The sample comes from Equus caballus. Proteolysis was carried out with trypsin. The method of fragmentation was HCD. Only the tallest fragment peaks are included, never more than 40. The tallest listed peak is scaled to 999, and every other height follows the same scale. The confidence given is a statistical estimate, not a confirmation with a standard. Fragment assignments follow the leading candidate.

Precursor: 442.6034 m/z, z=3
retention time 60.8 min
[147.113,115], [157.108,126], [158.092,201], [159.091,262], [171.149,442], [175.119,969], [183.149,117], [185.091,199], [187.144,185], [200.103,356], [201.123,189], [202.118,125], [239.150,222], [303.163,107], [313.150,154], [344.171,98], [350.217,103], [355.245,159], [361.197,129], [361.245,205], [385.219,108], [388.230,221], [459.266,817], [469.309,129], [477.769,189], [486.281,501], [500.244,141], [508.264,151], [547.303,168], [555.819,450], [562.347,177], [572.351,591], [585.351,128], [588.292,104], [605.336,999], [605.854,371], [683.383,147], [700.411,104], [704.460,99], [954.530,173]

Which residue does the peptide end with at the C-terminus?
R, that is, arginine.

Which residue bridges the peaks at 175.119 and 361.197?
The step is 186.078; tryptophan (W) has residue mass 186.079 and matches it.

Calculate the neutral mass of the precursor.
1324.788 Da, obtained as 3 × (m/z − 1.00728).

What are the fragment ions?
175.119 is y1, 361.197 is y2, 508.264 is y3, 303.163 is y4++, 486.281 is y7++, 355.245 is b3, 361.245 is b6++, 157.108 is y1-H2O, 158.092 is y1-NH3, 344.171 is y2-NH3, 588.292 is y4-NH3, 954.530 is y7-NH3, 477.769 is y7-NH3++, 555.819 is y8-NH3++, 704.460 is b6-NH3, 171.149 is a2, 159.091 is imm W

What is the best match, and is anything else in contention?
VVRPLRPFWR
Certainty: almost certain, 99%